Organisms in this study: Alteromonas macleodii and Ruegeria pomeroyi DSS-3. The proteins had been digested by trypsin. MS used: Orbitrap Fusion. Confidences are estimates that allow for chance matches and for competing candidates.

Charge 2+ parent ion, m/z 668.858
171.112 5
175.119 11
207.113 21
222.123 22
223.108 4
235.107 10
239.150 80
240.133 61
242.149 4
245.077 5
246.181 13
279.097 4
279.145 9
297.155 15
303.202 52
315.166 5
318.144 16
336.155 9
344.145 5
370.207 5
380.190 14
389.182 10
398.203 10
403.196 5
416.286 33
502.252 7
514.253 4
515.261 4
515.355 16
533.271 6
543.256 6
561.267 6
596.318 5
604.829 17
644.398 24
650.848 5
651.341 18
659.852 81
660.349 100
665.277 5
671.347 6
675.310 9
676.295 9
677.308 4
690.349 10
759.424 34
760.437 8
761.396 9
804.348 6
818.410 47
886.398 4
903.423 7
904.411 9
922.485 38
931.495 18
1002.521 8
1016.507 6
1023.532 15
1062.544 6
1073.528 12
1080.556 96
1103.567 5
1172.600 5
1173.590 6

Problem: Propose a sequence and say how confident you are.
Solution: QKGTYDEVLGVK
Probability correct: 99%

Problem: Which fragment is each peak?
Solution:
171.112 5 internal LG
175.119 11 none
207.113 21 none
222.123 22 none
223.108 4 none
235.107 10 none
239.150 80 b2-H2O
240.133 61 b2-NH3
242.149 4 none
245.077 5 internal DE
246.181 13 y2
279.097 4 internal YD
279.145 9 none
297.155 15 b3-NH3
303.202 52 y3
315.166 5 none
318.144 16 none
336.155 9 none
344.145 5 internal DEV
370.207 5 none
380.190 14 none
389.182 10 none
398.203 10 b4-NH3
403.196 5 none
416.286 33 y4
502.252 7 none
514.253 4 none
515.261 4 none
515.355 16 y5
533.271 6 none
543.256 6 none
561.267 6 b5-NH3
596.318 5 y11-NH3++
604.829 17 y11++
644.398 24 y6
650.848 5 none
651.341 18 none
659.852 81 precursor-H2O++
660.349 100 precursor-NH3++
665.277 5 none
671.347 6 none
675.310 9 b6-H2O
676.295 9 b6-NH3
677.308 4 none
690.349 10 none
759.424 34 y7
760.437 8 none
761.396 9 none
804.348 6 b7-H2O
818.410 47 none
886.398 4 none
903.423 7 b8-H2O
904.411 9 b8-NH3
922.485 38 y8
931.495 18 none
1002.521 8 none
1016.507 6 b9-H2O
1023.532 15 y9
1062.544 6 y10-H2O
1073.528 12 b10-H2O
1080.556 96 y10
1103.567 5 none
1172.600 5 b11-H2O
1173.590 6 none
Apparently also in the isolation window: SFTALGATNTQAR, charge 2, m/z 669.34; its peaks: 175.12 y1; 235.11 b2; 336.16 b3; 690.35 y6; 818.41 y8; 931.50 y9